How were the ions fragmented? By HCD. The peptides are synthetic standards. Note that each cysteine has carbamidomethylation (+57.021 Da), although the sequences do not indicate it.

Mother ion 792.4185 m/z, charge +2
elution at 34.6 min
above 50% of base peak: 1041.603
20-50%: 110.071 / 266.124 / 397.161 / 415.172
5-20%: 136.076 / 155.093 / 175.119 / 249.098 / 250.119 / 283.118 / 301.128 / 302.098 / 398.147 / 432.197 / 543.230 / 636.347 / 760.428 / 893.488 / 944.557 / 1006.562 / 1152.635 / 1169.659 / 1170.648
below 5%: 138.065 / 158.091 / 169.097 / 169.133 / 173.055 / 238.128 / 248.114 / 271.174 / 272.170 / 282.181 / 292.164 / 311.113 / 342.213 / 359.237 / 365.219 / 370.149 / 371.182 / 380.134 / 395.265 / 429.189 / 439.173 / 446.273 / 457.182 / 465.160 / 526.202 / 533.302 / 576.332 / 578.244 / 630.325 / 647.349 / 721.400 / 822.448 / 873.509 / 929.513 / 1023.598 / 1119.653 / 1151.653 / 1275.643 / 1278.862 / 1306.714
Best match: NYHQPAILNSSALR
Estimated confidence: 0.99
Mods: none
Chemical formula: C69H110N22O21
Calculated mass: 1582.8216 Da
Error: +0.5 ppm
Matched intensity: 73%
Backbone bonds with an ion: 11 of 13
Observed mass: 1582.822 Da
Order not fixed by the main ion series: N1-Y2, A12-L13
Ions assigned: 1041.603 = y10; 110.071 = H immonium; 397.161 = b3-H2O; 415.172 = b3; 266.124 = int(HQ); 1169.659 = y11; 175.119 = y1; 760.428 = y7; 1152.635 = y11-NH3; 944.557 = y9; 136.076 = Y immonium; 250.119 = a2; 398.147 = b3-NH3; 301.128 = int(YH); 543.230 = b4; 647.349 = y6; 282.181 = int(PAI); 169.097 = int(PA); 873.509 = y8; 1023.598 = y10-H2O; 533.302 = y5; 1306.714 = y12; 630.325 = y6-NH3; 1151.653 = y11-H2O; 429.189 = int(YHQ); 359.237 = y3; 158.091 = y1-NH3; 526.202 = b4-NH3; 446.273 = y4; 342.213 = y3-NH3; 395.265 = int(PAIL); 238.128 = int(HQ-CO); 576.332 = y11-H2O++; 271.174 = y2-NH3
Apparently also in the isolation window: DGQYILATGTYKPR/2 at m/z 791.91, with 173.055 = b2; 272.170 = y2; 721.400 = y6; 822.448 = y7; 893.488 = y8; 1006.562 = y9; 1119.653 = y10